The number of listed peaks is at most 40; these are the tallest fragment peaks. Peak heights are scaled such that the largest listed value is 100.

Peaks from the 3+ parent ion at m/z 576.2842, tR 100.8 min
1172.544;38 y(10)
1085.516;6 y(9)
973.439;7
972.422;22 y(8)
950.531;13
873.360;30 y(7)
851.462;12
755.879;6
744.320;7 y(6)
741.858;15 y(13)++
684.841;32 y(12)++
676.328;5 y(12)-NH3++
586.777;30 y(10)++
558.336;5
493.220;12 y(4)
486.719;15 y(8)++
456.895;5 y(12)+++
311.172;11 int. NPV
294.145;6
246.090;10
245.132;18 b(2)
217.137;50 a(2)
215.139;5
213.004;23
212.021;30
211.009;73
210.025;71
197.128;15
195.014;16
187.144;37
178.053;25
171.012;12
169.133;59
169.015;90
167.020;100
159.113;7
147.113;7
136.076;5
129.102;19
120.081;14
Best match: LMNPVSLVENHSAC[Carbamidomethyl]R - very high
Modifications: carbamidomethylation on C14; Monoisotopic mass: 1725.8291 Da; Error: +1.0 ppm; Neutral mass: 1725.831 Da

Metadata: The origin of the sample is Arabidopsis thaliana. Recorded for this sample: strain: Col-0; material: flower buds. The digest was prepared with trypsin. What were the spectra measured on? Q Exactive.